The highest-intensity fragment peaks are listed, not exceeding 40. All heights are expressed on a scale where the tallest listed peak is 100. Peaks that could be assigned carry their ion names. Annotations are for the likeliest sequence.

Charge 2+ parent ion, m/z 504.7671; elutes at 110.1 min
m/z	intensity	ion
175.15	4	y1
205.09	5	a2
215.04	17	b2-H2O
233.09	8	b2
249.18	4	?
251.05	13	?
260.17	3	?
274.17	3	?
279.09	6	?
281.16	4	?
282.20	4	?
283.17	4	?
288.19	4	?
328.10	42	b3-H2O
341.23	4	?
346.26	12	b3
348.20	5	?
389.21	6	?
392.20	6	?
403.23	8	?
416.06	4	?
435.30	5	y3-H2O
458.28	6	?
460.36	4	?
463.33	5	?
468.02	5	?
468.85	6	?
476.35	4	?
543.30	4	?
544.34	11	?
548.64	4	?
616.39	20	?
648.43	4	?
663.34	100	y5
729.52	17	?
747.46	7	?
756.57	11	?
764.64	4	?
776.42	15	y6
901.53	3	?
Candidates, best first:
1. MTIPLYDR 98%
Matched intensity: 52% | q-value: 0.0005

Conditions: The sample analysed here came from Leishmania donovani. Recorded for this sample: strain: HU3; material: promastigote cells; time: mid-logarithmic growth phase; medium: RPMI with 10% fetal bovine serum and hemin. The protease here was trypsin. The measurements were made on LTQ Orbitrap Velos. Fragment tolerance: 0.5 m/z.